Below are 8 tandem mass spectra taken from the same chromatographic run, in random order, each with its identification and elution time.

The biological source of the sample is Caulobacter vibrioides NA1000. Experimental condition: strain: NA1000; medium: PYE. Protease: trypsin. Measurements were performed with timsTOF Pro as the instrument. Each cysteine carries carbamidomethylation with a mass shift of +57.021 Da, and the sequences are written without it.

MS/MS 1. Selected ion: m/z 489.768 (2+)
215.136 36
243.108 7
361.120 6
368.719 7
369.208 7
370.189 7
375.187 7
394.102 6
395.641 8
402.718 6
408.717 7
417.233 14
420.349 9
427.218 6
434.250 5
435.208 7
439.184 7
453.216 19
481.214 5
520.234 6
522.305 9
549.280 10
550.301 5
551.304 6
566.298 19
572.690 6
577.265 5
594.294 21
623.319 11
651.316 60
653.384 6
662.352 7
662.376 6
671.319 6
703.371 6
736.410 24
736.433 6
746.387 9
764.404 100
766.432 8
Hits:
1) GGQTHIGLPV, 0.95
Assignments:
b8	764.404
b7	651.316
y2	215.136
a8	736.410
b6	594.294
a6	566.298
a5	453.216
a7	623.319
b8-H2O	746.387
b3	243.108
y7++	368.719
y7	736.433
b5	481.214
b6-NH3	577.265
Recorded at 33.3 min

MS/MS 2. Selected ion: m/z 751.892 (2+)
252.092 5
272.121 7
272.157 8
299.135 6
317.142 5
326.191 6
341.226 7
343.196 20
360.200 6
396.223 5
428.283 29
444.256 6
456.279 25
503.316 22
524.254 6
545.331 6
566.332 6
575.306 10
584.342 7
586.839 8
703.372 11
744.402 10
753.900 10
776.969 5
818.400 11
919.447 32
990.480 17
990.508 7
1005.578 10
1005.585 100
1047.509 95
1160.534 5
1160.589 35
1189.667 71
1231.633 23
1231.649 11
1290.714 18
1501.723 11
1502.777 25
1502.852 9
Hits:
1) TGLAIGATDQATLDR, 0.99
Assignments:
y10	1047.509
y11	1160.589
y8	919.447
a5	428.283
b5	456.279
parent	1502.777
y12	1231.633
b4	343.196
y9	990.480
y6	703.372
y7	818.400
y5	575.306
b3	272.157
b7	584.342
b7-H2O	566.332
y10++	524.254
Recorded at 29.6 min

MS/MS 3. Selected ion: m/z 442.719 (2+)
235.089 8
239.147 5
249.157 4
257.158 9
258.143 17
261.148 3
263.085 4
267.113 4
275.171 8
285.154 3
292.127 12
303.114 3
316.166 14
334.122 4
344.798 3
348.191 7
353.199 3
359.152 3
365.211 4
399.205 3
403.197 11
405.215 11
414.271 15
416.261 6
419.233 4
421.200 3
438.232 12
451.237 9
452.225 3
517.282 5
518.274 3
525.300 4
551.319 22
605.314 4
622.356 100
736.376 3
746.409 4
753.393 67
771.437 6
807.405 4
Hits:
1) MMALYQK, 0.99
Assignments:
y5	622.356
y6	753.393
y4	551.319
y2-NH3	258.143
internal MAL	316.166
internal YQ	292.127
y3	438.232
y2-H2O	257.158
y2	275.171
a2	235.089
internal ALY	348.191
b2	263.085
b3	334.122
y3-NH3	421.200
y6-NH3	736.376
Recorded at 24.9 min

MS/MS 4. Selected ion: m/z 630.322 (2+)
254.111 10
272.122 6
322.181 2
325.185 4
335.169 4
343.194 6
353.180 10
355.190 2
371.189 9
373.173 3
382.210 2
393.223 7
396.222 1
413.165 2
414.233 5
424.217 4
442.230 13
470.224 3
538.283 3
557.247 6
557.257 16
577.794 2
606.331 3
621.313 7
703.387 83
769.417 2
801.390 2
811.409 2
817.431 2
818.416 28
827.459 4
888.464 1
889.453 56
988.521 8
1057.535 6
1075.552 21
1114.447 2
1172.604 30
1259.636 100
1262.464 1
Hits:
1) SPSVAN(deam)PNVAFR, 0.99
Assignments:
parent	1259.636
y6	703.387
y8	889.453
y11	1172.604
y7	818.416
y10	1075.552
b6	557.257
b5	442.230
b4-H2O	353.180
b3-H2O	254.111
b4	371.189
y9	988.521
parent-H2O++	621.313
y3	393.223
b3	272.122
y10-H2O	1057.535
a5	414.233
b5-H2O	424.217
y5	606.331
internal PSVAN(deam)	470.224
internal SVAN(deam)	373.173
y10++	538.283
y11-H2O++	577.794
internal PNVA	382.210
y7-NH3	801.390
Recorded at 27.5 min

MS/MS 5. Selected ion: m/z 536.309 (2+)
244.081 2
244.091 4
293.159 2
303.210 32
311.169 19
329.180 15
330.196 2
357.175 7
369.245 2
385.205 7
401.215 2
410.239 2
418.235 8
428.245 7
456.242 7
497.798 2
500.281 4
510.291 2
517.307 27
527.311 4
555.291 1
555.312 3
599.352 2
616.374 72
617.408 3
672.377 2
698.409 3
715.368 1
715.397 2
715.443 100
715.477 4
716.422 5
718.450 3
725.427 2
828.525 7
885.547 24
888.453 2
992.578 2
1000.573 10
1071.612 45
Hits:
1) ADGIVVVDKR, 0.99
Assignments:
y6	715.443
y5	616.374
parent	1071.612
y2	303.210
y4	517.307
y8	885.547
a4	329.180
y9	1000.573
y3	418.235
b5	456.242
a5	428.245
y7	828.525
internal DGIV	385.205
b4	357.175
y4-NH3	500.281
b3	244.091
y6-NH3	698.409
b6	555.312
y5-NH3	599.352
y3-NH3	401.215
internal GIVV	369.245
Recorded at 20.8 min

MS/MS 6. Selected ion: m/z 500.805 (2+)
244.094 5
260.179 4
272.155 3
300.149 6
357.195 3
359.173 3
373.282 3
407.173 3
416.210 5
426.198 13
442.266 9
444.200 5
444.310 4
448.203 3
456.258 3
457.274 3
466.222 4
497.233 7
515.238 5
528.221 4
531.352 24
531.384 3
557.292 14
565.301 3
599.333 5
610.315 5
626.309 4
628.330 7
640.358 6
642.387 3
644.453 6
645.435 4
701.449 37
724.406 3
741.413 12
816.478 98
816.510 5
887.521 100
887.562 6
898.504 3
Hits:
1) LADGLSALIK, 0.99
Assignments:
y9	887.521
y8	816.478
y7	701.449
y5	531.352
b6	557.292
b8	741.413
b7	628.330
b7-H2O	610.315
internal ADG	244.094
y4	444.310
y3	373.282
Recorded at 41.0 min

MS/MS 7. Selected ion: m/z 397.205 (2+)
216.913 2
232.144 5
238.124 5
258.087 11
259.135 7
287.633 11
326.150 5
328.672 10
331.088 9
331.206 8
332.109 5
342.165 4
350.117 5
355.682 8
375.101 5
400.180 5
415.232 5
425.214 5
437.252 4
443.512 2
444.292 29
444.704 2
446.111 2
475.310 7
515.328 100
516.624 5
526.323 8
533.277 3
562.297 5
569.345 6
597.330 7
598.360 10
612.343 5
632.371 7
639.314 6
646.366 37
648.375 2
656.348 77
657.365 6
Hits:
1) M(ox)MALVGR, 0.98
Assignments:
y5	515.328
y6	646.366
y4	444.292
y3	331.206
b3-H2O	332.109
y2	232.144
internal MALV	415.232
b3	350.117
Recorded at 22.8 min

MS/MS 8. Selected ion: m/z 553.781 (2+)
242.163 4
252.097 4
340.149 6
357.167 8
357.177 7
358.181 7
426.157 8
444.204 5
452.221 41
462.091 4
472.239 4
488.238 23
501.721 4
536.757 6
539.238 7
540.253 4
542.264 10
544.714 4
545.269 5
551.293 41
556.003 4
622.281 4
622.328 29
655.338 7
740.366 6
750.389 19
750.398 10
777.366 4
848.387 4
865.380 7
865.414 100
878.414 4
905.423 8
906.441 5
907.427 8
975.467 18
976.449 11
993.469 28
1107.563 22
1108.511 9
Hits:
1) LQDQAVGYGR, 0.99
Assignments:
y8	865.414
y5	551.293
y4	452.221
y6	622.328
y9	993.469
y9-H2O++	488.238
y7	750.389
y9-H2O	975.467
y9-NH3	976.449
b6	655.338
b3	357.177
b5-NH3	539.238
b3-NH3	340.149
parent-NH3++	545.269
y8-NH3	848.387
Recorded at 18.6 min